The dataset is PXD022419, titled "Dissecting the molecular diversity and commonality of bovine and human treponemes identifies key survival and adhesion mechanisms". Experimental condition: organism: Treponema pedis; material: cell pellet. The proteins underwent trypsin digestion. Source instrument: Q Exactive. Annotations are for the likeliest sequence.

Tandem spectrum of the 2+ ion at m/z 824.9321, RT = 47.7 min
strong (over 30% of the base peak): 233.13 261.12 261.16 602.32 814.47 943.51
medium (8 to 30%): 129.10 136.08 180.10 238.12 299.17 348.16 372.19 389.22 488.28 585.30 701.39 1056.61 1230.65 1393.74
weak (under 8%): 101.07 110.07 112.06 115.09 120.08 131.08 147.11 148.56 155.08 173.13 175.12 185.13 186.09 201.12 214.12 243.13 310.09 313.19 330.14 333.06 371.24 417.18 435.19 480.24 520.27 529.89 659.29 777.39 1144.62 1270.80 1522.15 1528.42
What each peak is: imm Q 101.07 | y(1)-H2O+ 129.10 | a(2)+ 131.08 | imm Y 136.08 | y(1)+ 147.11 | internal SL-CO 173.13 | internal QG 186.09 | internal SL 201.12 | internal VN 214.12 | internal PY-CO 233.13 | b(3)-H2O+ 238.12 | internal LE 243.13 | internal PY 261.12 | y(3)+ 261.16 | internal VNV 313.19 | internal PYS-H2O 330.14 | internal PYS 348.16 | y(4)-NH3+ 372.19 | y(4)+ 389.22 | internal PYSS 435.19 | y(5)+ 488.28 | y(6)-NH3+ 585.30 | y(6)+ 602.32 | y(7)+ 701.39 | y(8)+ 814.47 | y(9)+ 943.51 | y(10)+ 1056.61 | y(12)+ 1230.65 | y(13)+ 1393.74
Top hit: GTPYSSLELVNVQGGK - firm, 99%
Theoretical neutral mass: 1647.8468 Da | Matched intensity: 81% | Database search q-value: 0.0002 | Protein: Alpha-2-macroglobulin domain-containing protein (TPE_2584, S6A540) | Measured neutral mass: 1647.850 Da | Order not shown by the fragments: G1-P3